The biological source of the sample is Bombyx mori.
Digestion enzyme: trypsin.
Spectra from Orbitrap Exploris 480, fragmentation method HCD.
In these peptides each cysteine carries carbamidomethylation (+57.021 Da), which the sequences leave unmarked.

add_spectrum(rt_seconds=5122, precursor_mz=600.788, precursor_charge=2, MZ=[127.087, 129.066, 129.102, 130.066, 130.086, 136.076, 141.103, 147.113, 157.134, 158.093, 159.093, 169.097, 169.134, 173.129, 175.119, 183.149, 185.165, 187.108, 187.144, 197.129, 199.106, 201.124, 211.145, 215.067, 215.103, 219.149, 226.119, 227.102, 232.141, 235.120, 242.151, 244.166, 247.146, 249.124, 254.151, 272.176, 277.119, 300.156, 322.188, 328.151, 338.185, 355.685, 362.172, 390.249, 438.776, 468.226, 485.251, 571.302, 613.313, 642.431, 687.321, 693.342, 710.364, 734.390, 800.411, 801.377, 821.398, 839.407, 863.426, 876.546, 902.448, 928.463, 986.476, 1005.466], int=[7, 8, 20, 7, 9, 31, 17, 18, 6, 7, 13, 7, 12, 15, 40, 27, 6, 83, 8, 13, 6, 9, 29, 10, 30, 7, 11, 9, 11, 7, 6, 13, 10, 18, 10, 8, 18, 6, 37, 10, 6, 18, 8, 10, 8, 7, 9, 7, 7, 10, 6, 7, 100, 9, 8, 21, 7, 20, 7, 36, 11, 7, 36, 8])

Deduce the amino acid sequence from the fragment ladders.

In neutral form, the 2+ precursor at m/z 600.788 has a mass of 1199.561 Da.

We read the y series from the C-terminus, starting from water plus a proton (19.018):
y1 175.119: +156.101 = R
y2 338.185: +163.066 = Y
y3 485.251: +147.066 = F
y4 613.313: +128.062 = Q
y5 710.364: +97.051 = P
y6 839.407: +129.043 = E
y7 986.476: +147.069 = F
Subtract the last y ion from the whole peptide (MH+): 214.09 = perhaps D + V (order unknown)

We read the b series from the N-terminus, starting from a proton (1.007):
b2 215.103: +214.096 = perhaps D + V (order unknown)
b3 362.172: +147.069 = F

The steps fix {214.096}FEPQFYR, where a mass stands for residues that they leave open.

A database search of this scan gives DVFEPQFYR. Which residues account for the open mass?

The gap of 214.096 is DV, calculated 214.095.
Its calculated mass is 1199.561 Da, and the precursor gives 1199.561.

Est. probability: 0.99
What each peak is: immonium Y = 136.08, y1-NH3 = 158.09, y1 = 175.12, a2 = 187.11, int. EP-CO = 199.11, b2 = 215.10, int. VF-CO = 219.15, int. PQ = 226.12, int. EP = 227.10, int. VF = 247.15, int. FE-CO = 249.12, int. FE = 277.12, y2 = 338.19, y5^2 = 355.69, b3 = 362.17, y3-NH3 = 468.23, y3 = 485.25, y4 = 613.31, y5-NH3 = 693.34, y5 = 710.36, y6-H2O = 821.40, y6 = 839.41, y7 = 986.48